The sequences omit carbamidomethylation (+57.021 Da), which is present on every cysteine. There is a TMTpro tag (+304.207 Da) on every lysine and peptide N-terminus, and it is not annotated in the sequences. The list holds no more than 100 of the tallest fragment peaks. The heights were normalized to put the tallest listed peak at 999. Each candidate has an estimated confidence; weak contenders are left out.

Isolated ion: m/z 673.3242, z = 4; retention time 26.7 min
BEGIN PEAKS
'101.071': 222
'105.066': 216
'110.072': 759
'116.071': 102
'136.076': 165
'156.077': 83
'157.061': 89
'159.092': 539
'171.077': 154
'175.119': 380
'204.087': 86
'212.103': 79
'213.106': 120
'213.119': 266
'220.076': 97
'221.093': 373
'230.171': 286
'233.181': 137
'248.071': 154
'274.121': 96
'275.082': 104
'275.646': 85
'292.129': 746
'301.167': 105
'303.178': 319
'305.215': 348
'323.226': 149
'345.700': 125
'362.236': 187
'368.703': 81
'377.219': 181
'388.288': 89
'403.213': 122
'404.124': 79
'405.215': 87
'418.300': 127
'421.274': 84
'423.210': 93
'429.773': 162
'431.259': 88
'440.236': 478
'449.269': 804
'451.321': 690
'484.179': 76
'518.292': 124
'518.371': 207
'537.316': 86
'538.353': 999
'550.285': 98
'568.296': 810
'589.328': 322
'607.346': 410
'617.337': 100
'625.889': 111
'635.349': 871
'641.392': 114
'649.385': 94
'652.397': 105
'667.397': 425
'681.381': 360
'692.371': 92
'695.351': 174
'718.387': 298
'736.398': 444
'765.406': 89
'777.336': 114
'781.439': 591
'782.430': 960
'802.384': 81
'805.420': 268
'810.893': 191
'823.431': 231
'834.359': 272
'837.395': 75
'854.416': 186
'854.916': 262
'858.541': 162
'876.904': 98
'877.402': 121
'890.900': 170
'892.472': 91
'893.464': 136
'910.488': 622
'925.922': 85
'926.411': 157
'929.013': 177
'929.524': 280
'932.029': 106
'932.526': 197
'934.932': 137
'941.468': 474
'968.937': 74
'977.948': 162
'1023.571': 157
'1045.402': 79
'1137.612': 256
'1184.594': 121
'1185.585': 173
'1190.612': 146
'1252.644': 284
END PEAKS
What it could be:
  GSWTSCSSGSHDNIQTIQHQR (confidence 0.99)
Chemical formula: C104[13C]7H173N35[15N]2O39S | Calculated monoisotopic mass: 2689.2588 Da | Precursor mass error: +3.3 ppm | Matched intensity: 54% | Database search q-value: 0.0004 | Source protein: Rap guanine nucleotide exchange factor 2 (RAPGEF2, Q9Y4G8) | Taxon: Homo sapiens | Neutral mass: 2689.268 Da
Identified fragments: 175.119 (y_1), 303.178 (y_2), 440.236 (y_3), 568.296 (y_4), 681.381 (y_5), 782.430 (y_6), 910.488 (y_7), 1023.571 (y_8), 1137.612 (y_9), 1252.644 (y_10), 695.351 (y_11^2+), 810.893 (y_14^2+), 854.416 (y_15^2+), 977.948 (y_17^2+), 362.236 (b_1), 449.269 (b_2), 635.349 (b_3), 736.398 (b_4), 823.431 (b_5), 777.336 (b_12^2+), 834.359 (b_13^2+), 890.900 (b_14^2+), 423.210 (y_3-17), 550.285 (y_4-18), 765.406 (y_6-17), 892.472 (y_7-18), 893.464 (y_7-17), 802.384 (y_14-17^2+), 925.922 (y_16-17^2+), 968.937 (y_17-18^2+), 431.259 (b_2-18), 617.337 (b_3-18), 718.387 (b_4-18), 805.420 (b_5-18), 421.274 (a_2), 607.346 (a_3), 220.076 (int SC-28), 248.071 (int SC), 274.121 (int SW), 101.071 (immonium Q), 110.072 (immonium H), 159.092 (immonium W), 305.215 (tag ion), 854.916 (y_15^2+ isotope)

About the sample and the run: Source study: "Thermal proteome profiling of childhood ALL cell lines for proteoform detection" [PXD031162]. Sample: Homo sapiens. Cells heated 3 min at 8 temperatures (41–63 °C), freeze-thaw lysis, soluble fraction digested with Lys-C/trypsin, TMTpro 16-plex labeled (two cell lines per set), HiRIEF fractionation (pI 3-10), nanoLC C18 on Q Exactive HF, DDA top5 HCD. The protease used was trypsin. MS instrument: Q Exactive HF | fragmentation: HCD.